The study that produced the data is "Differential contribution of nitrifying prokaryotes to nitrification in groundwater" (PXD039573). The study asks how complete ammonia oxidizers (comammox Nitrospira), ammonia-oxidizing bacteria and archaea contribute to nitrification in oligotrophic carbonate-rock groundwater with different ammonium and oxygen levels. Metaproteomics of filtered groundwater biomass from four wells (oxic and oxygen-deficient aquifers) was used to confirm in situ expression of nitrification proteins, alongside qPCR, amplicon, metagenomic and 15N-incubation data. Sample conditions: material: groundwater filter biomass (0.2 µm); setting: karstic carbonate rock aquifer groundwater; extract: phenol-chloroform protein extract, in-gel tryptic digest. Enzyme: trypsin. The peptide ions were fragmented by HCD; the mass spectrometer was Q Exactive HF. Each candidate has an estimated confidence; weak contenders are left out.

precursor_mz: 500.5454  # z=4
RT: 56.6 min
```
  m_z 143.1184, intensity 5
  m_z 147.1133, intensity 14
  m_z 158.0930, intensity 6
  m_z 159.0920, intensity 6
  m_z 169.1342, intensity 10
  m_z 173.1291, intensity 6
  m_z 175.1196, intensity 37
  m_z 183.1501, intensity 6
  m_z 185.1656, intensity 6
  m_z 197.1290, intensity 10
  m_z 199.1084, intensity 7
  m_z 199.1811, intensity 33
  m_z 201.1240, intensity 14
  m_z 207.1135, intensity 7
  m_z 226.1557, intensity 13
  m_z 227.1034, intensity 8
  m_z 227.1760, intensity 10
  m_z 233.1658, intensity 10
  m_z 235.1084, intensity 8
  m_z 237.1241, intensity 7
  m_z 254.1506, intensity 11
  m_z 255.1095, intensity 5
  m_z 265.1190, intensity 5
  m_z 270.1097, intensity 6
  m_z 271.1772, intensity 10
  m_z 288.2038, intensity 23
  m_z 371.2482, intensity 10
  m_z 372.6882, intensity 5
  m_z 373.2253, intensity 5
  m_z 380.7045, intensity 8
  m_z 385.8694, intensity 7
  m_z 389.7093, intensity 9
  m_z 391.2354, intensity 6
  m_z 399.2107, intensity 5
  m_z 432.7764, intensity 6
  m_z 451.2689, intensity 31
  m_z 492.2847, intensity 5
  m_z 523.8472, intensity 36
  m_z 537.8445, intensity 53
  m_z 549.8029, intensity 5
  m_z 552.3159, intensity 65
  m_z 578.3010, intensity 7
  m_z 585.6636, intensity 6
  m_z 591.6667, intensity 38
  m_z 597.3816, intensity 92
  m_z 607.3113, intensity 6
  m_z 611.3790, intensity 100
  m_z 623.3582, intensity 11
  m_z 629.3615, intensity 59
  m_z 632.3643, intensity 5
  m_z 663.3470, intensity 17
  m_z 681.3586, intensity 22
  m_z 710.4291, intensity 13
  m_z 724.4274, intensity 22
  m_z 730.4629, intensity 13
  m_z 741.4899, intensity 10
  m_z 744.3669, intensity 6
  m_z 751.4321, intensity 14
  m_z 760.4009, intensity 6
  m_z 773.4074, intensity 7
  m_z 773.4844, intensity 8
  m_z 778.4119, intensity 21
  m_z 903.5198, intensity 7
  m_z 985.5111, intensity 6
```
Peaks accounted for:
175.1196,y1
288.2038,y2
451.2689,y3
552.3159,y4
681.3586,y5
778.4119,y6
389.7093,y6^2
751.4321,y12^2
591.6667,y14^3
629.3615,y15^3
227.1760,b2
432.7764,b7^2
537.8445,b9^2
611.3790,b10^2
724.4274,b12^2
158.0930,y1-17
271.1772,y2-17
663.3470,y5-18
760.4009,y6-18
380.7045,y6-18^2
199.1811,a2
199.1084,internal-PE-28
227.1034,internal-PE
237.1241,internal-TY-28
265.1190,internal-TY
Proposed peptides:
- LIDRPIRPLFPETYLR: secure
Mods: none | Molecular formula: C94H151N25O23 | Calculated mass: 1998.1415 Da | Precursor mass error: +5.5 ppm | Share of listed intensity explained: 60% | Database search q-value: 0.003 | Precursor neutral mass: 1998.152 Da | Order not shown by the fragments: D3-R4, P5-R7, P8-L9